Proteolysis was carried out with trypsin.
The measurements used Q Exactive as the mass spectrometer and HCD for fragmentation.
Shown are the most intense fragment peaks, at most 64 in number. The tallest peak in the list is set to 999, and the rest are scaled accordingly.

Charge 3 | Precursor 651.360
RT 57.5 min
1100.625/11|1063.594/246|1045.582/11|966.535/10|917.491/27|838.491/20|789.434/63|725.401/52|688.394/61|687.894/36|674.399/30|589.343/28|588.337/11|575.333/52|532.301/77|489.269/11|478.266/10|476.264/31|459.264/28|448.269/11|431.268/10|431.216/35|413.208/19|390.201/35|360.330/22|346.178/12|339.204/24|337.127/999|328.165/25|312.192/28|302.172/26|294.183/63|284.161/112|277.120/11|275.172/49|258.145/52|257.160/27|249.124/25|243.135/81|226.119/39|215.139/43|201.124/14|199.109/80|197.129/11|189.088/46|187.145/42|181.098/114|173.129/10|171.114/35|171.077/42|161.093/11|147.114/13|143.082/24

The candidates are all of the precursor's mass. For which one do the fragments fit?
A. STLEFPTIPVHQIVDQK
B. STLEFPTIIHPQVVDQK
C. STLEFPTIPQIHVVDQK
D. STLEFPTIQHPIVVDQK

Option C.

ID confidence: 99%
Peaks accounted for: 147.114 -> y1; 161.093 -> a2; 171.077 -> b2-H2O; 189.088 -> b2; 257.160 -> y2-H2O; 258.145 -> y2-NH3; 275.172 -> y2; 284.161 -> b3-H2O; 294.183 -> int(PTI-H2O); 302.172 -> b3; 312.192 -> int(PTI); 328.165 -> int(FPT-H2O); 339.204 -> int(IPQ); 346.178 -> int(FPT); 390.201 -> y3; 413.208 -> b4-H2O; 431.216 -> b4; 459.264 -> int(FPTI); 476.264 -> int(PQIH); 489.269 -> y4; 532.301 -> y9^2; 575.333 -> int(PQIHV); 588.337 -> y5; 674.399 -> int(PQIHVV); 687.894 -> y12^2; 688.394 -> y12^2 M+1; 725.401 -> y6; 966.535 -> y8; 1045.582 -> y9-H2O; 1063.594 -> y9